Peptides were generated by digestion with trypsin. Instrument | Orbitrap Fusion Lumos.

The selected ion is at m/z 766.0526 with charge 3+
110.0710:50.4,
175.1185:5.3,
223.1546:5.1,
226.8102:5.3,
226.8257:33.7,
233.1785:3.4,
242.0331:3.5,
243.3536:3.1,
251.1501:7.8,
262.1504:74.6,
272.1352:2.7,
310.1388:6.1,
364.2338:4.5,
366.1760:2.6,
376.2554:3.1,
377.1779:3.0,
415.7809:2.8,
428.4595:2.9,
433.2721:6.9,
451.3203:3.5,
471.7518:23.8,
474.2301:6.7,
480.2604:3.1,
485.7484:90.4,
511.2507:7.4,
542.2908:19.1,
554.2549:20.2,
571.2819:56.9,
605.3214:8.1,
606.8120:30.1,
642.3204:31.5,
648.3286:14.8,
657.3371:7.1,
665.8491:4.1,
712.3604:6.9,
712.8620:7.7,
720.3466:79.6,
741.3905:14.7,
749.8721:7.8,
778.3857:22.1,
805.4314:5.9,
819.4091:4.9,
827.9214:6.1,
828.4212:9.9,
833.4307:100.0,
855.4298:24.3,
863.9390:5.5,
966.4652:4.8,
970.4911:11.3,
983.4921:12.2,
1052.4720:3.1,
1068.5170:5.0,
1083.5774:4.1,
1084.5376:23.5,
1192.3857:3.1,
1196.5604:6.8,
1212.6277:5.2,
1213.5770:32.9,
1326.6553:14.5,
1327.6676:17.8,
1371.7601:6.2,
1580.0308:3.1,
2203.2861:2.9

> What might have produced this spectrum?
[TMTpro]-QGDDLHIETQNVAPPDSR
Confidence: 0.99

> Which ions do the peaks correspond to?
[(833.4307, "b(5)"), (485.7484, "b(6)++"), (720.3466, "b(4)"), (262.1504, "y(2)"), (571.2819, "y(5)"), (110.0710, "imm H"), (1213.5770, "y(11)"), (642.3204, "y(6)"), (606.8120, "b(8)++"), (855.4298, "y(8)"), (1084.5376, "y(10)"), (778.3857, "b(11)++"), (554.2549, "y(5)-NH3"), (542.2908, "b(7)++"), (1327.6676, "y(12) M+1"), (648.3286, "b(9)-H2O++"), (741.3905, "y(7)"), (1326.6553, "y(12)"), (983.4921, "y(9)"), (970.4911, "b(6)"), (828.4212, "b(12)++ M+1"), (605.3214, "b(3)"), (251.1501, "LH internal"), (712.8620, "b(10)-H2O++ M+1"), (657.3371, "b(9)++"), (433.2721, "b(1)"), (712.3604, "b(10)-H2O++"), (1196.5604, "y(11)-NH3"), (474.2301, "y(4)"), (310.1388, "PPD internal"), (827.9214, "b(12)++"), (805.4314, "a(5)"), (175.1185, "y(1)"), (1212.6277, "b(8)"), (223.1546, "LH-CO internal"), (819.4091, "b(12)-NH3++"), (966.4652, "y(9)-NH3"), (364.2338, "LHI internal"), (1083.5774, "b(7)"), (377.1779, "y(3)"), (366.1760, "DLH internal")]

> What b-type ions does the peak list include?
b1, b3, b4, b5, b6, b7, b8, b9, b11 and b12.

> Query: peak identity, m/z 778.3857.
m/z 778.3857 = b(11)++; the first 11 residues (QGDDLHIETQN), charge 2+.